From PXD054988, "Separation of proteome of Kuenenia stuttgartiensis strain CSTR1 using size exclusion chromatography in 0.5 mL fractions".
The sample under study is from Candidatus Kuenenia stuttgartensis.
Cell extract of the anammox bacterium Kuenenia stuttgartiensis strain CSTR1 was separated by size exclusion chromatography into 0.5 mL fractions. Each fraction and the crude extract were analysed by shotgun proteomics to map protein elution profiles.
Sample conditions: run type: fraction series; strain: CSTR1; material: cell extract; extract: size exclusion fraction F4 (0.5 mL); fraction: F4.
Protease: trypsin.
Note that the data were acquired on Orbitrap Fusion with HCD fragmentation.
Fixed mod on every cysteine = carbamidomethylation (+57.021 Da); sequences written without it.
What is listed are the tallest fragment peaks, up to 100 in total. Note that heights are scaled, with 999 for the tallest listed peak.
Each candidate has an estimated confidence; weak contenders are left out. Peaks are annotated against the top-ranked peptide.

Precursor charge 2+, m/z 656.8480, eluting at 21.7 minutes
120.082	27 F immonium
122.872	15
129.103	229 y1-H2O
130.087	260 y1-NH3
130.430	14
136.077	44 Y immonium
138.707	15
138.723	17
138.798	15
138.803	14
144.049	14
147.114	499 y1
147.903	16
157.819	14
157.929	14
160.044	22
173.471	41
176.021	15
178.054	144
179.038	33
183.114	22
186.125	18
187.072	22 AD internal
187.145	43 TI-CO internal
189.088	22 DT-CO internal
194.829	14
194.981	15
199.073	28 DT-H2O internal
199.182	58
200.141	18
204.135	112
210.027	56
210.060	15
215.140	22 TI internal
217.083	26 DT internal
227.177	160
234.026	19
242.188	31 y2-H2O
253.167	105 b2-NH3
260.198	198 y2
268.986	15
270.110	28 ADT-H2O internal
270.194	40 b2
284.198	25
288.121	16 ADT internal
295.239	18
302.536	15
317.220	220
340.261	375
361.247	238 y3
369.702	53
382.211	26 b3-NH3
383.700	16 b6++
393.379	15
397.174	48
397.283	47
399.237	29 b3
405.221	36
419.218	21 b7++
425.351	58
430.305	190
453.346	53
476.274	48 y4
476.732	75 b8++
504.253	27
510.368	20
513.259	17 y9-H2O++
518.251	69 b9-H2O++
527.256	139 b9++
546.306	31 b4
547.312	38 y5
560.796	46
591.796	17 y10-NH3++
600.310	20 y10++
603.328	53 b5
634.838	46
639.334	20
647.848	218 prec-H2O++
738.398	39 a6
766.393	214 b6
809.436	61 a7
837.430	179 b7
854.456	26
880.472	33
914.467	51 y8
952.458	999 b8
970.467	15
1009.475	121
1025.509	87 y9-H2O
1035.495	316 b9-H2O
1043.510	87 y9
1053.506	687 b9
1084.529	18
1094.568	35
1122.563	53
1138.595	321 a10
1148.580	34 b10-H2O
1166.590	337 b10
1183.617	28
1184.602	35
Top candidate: LREFGYADTIK (confidence 99%)
Mods: none; Calculated monoisotopic mass: 1311.6823 Da; Intensity explained: 70%; Bond coverage: 10 of 10; Protein's organism: Kuenenia stuttgartiensis; Observed mass: 1311.681 Da; Stretches of unproven order: none